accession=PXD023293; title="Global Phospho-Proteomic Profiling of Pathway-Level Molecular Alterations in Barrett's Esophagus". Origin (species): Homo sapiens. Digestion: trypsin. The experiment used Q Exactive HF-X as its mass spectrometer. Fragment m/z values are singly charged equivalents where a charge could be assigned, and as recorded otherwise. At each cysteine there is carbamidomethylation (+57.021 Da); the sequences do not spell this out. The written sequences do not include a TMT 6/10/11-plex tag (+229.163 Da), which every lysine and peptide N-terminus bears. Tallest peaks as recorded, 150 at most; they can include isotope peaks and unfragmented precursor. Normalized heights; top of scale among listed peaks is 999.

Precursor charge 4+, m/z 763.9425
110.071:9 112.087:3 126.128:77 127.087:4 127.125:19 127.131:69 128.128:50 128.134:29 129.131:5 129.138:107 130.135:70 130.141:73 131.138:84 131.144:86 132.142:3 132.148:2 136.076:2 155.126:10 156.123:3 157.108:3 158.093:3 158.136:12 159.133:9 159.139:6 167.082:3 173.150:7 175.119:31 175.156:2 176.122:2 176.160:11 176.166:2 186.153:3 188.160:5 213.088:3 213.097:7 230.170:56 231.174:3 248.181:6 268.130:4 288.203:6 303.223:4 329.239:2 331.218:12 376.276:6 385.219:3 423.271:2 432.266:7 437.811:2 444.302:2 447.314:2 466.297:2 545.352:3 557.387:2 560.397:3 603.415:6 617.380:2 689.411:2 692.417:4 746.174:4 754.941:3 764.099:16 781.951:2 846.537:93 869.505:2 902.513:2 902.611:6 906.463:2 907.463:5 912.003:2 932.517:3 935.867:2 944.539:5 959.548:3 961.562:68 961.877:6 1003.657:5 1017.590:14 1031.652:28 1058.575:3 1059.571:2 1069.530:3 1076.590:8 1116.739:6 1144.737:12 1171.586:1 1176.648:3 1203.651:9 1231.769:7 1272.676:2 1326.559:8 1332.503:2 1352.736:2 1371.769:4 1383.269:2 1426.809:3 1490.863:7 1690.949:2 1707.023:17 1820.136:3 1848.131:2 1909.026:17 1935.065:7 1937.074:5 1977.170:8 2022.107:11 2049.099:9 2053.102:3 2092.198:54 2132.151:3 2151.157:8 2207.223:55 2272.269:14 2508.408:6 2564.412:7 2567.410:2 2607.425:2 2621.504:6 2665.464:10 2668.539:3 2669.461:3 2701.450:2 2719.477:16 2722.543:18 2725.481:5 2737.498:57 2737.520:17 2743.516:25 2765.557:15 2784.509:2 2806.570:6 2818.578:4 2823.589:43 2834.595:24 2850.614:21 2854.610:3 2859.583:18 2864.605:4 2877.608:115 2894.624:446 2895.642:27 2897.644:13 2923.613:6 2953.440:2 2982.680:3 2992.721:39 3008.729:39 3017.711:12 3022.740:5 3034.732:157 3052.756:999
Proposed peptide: TTIKEISMQKEDDSKNLR
Probability correct: 90%
Other possibilities: none in contention
Modified residues: only the fixed ones | Formula: C120[13C]16H234N30[15N]4O41S | Precursor mass error: -0.0 ppm | Matched intensity: 61% | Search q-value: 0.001 | Neutral mass: 3051.741 Da
Peak annotations: 3052.756 p, 129.138 reporter, 846.537 y_5, 131.144 reporter, 131.138 reporter, 126.128 reporter, 130.141 reporter, 130.135 reporter, 127.131 reporter, 961.562 y_6, 230.170 tag ion, 2207.223 b_13, 2092.198 b_12, 128.128 reporter, 175.119 y_1, 128.134 reporter, 1031.652 b_5, 127.125 reporter, 2722.543 y_17, 1909.026 y_12, 2765.557 b_16, 331.218 b_1, 1144.737 b_6, 2022.107 y_13, 2151.157 y_14, 1076.590 y_7, 1977.170 b_11, 1231.769 b_7, 1490.863 b_9, 432.266 b_2, 1116.739 a_6, 288.203 y_2, 2508.408 y_15, 2621.504 y_16, 902.611 b_4, 1003.657 a_5, 944.539 y_6-NH3, 129.131 reporter, 303.223 a_1, 112.087 imm. R-NH3, 545.352 b_3, 132.142 reporter iso1, 158.093 y_1-NH3, 1820.136 a_10, 231.174 tag ion iso1, 157.108 y_1-H2O, 385.219 y_3-NH3, 1058.575 y_7-H2O, 1690.949 y_10, 1848.131 b_10, 176.122 y_1 iso1, 132.148 reporter iso1, 1059.571 y_7-H2O iso1, 781.951 y_9(2+)